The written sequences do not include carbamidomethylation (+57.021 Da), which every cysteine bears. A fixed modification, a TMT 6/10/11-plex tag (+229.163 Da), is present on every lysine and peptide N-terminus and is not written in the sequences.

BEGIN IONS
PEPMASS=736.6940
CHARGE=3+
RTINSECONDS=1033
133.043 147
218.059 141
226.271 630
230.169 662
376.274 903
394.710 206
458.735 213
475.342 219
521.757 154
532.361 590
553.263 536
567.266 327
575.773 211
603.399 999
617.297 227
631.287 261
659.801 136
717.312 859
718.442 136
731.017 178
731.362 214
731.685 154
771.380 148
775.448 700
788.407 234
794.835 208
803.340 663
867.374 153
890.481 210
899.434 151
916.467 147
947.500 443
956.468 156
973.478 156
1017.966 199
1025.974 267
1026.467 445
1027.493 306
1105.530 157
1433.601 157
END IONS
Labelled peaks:
376.274: y1 +K
475.342: y2 +V
532.361: y3 +G
603.399: y4 +A
718.442: y5 +D
775.448: y6 +G
890.481: y7 +D
947.500: y8 +G
788.407: b5
394.710: b5²⁺
916.467: b6 +Q
458.735: b6²⁺
973.478: b7 +G
567.266: b8²⁺ +C
631.287: b9²⁺ +Q
659.801: b10²⁺ +G
1433.601: b11 +D
717.312: b11²⁺
803.340: b13²⁺ +GD
867.374: b15²⁺ +AG
771.380: b5-NH3
899.434: b6-NH3
956.468: b7-NH3
794.835: b13-NH3²⁺
731.017: parent-NH3³⁺
218.059: internal GC
133.043: Imm-C(cam)
230.169: tag ion
Sequence: SRGEEQGCQGDGDAGVK
Reliability: 0.99
Modifications: only the fixed ones
Molecular formula: C82[13C]8H148N26[15N]2O34S
Monoisotopic mass: 2207.0643 Da
Error: -1.8 ppm
Backbone bonds with an ion: 12 of 16
Protein: Ras and Rab interactor 1 (RIN1, Q13671)
Position in protein: 726-742
Observed mass: 2207.060 Da
Residues the ladder does not order: S1-E5

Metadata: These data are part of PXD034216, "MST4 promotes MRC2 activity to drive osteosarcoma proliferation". Source organism: Homo sapiens. Recorded for this sample: strain: SaOS-2; material: osteosarcoma cells; tmt mix: MST4 overexpression and empty vector control, three replicates each. Digestion protease: trypsin. Which instrument and fragmentation? Orbitrap Fusion and HCD.